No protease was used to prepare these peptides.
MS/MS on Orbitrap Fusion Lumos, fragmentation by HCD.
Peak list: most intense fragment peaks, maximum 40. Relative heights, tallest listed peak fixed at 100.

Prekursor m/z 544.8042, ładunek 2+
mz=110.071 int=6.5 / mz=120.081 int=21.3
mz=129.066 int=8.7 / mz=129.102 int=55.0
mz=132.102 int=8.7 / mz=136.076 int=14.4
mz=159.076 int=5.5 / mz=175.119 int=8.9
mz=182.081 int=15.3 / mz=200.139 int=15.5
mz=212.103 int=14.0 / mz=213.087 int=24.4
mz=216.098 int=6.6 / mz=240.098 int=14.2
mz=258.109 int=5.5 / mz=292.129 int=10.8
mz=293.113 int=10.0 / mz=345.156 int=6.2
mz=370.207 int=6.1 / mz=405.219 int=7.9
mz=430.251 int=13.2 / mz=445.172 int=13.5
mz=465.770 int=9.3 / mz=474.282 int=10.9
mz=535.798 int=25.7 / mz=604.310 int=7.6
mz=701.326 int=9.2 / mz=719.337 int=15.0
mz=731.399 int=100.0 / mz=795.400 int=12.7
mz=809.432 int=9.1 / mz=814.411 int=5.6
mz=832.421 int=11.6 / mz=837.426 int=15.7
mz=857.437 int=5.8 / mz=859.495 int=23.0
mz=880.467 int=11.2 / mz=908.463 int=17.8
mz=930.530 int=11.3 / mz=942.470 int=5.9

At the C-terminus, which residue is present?
Arginine, symbol R.

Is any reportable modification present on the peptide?
The answer is no.

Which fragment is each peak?
  159.08 b2
  175.12 y1
  212.10 b3-H2O
  430.25 y6++
  465.77 y7++
  474.28 y3
  535.80 precursor-H2O++
  731.40 y5
  859.50 y6
  930.53 y7

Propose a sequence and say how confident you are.
1. GTAKWAWLR	99%

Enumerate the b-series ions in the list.
b2.